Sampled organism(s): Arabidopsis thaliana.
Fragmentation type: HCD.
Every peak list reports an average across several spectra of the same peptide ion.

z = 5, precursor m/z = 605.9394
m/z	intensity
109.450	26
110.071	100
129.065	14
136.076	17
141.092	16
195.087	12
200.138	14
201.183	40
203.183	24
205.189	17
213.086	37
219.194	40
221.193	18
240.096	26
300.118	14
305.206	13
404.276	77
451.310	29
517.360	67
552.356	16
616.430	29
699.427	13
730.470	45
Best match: [+304.2054]-VLVNIEQQSPDIAQGVHGHFTK[+304.2054] (confidence 90%)
Mods: an iTRAQ 8-plex tag on the N-terminus and an iTRAQ 8-plex tag on K22
Molecular formula: C121[13C]14H217N37[15N]2O39
Calculated monoisotopic mass: 3024.6606 Da
Matched intensity: 64%
Backbone bonds with an ion: 7 of 21
Peak identities: 110.07 imm(H), 195.09 internal HG, 213.09 internal PD, 300.12 internal SPD, 305.21 tag ion, 404.28 b1, 451.31 y1, 517.36 b2, 552.36 y2, 616.43 b3, 699.43 y3, 730.47 b4